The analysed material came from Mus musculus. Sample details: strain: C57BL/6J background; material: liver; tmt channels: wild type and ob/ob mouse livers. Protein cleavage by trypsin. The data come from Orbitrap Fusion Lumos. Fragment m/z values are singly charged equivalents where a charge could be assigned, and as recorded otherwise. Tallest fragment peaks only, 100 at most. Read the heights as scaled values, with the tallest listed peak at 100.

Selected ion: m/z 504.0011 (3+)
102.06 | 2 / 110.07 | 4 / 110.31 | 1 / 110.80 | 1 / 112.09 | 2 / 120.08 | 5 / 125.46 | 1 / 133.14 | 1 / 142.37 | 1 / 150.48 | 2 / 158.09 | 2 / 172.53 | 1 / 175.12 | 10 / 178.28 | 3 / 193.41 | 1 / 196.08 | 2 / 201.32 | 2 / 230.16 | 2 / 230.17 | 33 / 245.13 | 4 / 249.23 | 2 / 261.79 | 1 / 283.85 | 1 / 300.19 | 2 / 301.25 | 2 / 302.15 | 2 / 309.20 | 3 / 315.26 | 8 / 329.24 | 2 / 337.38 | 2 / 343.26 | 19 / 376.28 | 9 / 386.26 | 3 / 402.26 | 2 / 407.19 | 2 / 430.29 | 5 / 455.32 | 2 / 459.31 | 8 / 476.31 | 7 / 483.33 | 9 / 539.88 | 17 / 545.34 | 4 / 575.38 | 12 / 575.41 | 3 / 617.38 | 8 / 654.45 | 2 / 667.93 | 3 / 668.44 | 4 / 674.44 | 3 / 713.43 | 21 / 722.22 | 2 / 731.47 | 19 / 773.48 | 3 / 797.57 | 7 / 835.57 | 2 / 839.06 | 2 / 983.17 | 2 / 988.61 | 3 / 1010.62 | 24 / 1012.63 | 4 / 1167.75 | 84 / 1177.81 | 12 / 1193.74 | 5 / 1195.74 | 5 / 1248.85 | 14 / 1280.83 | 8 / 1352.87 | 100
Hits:
- [+229.1629]-LPK[+229.1629]PALVASR, probability 99%
Monoisotopic mass: 1508.9808 Da; Error: +0.4 ppm; Precursor neutral mass: 1508.981 Da; Termini: one end was not made by the enzyme; Order not shown by the fragments: P2-K3, P4-A5
Peak labels: {"imm(R-NH3)": 112.09, "y1-NH3": 158.09, "y1": 175.12, "cleaved tag": 230.17, "y2-NH3": 245.13, "a1": 315.26, "b1": 343.26, "internal PK[+229.1629]": 455.32, "b5²⁺": 483.33, "b6²⁺": 539.88, "y5": 545.34, "y7": 713.43, "b3": 797.57, "internal PK[+229.1629]PALV": 835.57, "y9": 1167.75, "b7": 1177.81, "b8": 1248.85}